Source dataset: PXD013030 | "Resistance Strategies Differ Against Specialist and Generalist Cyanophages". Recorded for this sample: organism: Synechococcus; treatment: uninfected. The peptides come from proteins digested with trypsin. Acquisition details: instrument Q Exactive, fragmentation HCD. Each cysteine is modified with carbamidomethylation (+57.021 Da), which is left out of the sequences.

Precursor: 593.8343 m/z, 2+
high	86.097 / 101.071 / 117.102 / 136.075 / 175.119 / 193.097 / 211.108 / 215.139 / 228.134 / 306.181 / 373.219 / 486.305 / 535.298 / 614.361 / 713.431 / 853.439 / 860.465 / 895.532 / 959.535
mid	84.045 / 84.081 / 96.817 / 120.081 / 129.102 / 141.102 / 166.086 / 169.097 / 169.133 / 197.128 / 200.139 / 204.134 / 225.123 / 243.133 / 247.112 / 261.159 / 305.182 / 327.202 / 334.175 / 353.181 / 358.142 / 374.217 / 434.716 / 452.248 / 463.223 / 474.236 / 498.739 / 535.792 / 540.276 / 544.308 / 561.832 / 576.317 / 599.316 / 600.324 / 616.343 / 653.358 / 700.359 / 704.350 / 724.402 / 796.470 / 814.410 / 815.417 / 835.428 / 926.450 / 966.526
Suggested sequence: VQVM[Oxidation]VQLPTR, 0.99
Modified residues: oxidation on M4; Bonds covered: 7 of 9; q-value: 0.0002; Order not shown by the fragments: V1-Q2, P8-T9
Peak assignments:
175.119,y1 +R
373.219,y3 +PT
486.305,y4 +L
614.361,y5 +Q
713.431,y6 +V
860.465,y7 +M[Oxidation]
959.535,y8 +V
228.134,b2 +VQ
327.202,b3 +V
474.236,b4 +M[Oxidation]
796.470,y7-CH4SO
895.532,y8-CH4SO
535.298,y9-H2O^2+
535.792,y9-NH3^2+
211.108,b2-NH3
200.139,a2
561.832,prec-CH4SO^2+
84.045,imm. Q-NH3
86.097,imm. L/I
101.071,imm. Q